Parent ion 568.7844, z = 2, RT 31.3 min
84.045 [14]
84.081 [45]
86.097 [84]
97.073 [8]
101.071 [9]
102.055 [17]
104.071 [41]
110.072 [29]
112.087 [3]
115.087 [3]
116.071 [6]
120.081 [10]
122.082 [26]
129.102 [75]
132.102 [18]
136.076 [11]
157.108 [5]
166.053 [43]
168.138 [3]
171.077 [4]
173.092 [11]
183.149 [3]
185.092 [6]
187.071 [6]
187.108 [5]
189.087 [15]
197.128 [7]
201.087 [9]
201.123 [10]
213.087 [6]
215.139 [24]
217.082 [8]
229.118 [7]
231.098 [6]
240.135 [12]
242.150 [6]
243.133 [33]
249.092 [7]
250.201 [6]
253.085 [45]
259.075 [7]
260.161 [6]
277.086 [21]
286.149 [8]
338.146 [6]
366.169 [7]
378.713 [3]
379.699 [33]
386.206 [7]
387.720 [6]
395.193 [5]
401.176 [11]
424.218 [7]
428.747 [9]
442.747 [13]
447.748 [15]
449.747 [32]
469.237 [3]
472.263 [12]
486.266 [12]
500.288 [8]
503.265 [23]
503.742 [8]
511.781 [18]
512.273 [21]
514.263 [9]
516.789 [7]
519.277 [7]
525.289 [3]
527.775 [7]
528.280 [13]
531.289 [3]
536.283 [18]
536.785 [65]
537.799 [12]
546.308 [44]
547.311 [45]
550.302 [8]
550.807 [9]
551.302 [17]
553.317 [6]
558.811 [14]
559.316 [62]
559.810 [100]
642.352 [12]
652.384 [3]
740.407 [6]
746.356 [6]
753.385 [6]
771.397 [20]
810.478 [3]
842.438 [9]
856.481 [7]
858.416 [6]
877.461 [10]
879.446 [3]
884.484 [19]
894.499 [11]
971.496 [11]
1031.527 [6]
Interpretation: REDIKEISM(ox) (99%)
Theoretical neutral mass: 1135.5543 Da; Error: -0.1 ppm; Intensity explained: 29%; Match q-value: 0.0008; Source protein: Exocyst complex component 6 (EXOC6, Q8TAG9); Species: Homo sapiens; Stretches of unproven order: R1-E2
Labelled peaks: 84.045 is imm. E-H2O, 84.081 is imm. K-NH3, 86.097 is imm. L/I, 102.055 is imm. E, 112.087 is imm. R-NH3, 166.053 is y1, 189.087 is y2-CH4SO, 253.085 is y2, 286.149 is b2, 366.169 is y3, 386.206 is b6^2+, 401.176 is b3, 442.747 is b7^2+, 486.266 is b8^2+, 514.263 is b4, 536.785 is precursor-CH4SO^2+, 642.352 is b5, 753.385 is b6-H2O, 771.397 is b6, 884.484 is b7

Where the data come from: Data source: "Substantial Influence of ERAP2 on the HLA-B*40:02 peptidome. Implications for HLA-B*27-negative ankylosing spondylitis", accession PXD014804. This one is from Homo sapiens. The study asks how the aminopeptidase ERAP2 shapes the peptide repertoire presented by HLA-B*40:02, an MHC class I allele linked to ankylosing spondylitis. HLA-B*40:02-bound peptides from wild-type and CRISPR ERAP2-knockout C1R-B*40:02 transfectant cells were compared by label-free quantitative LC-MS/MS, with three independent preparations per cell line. Recorded for this sample: strain: HMy2.C1R transfected with HLA-B*40:02; material: B lymphoblastoid cells; extract: HLA class I-bound peptides (W6/32 immunoaffinity, acid elution). The peptides went into the measurement without being digested by a protease. Note that the data were acquired on Q Exactive with HCD fragmentation.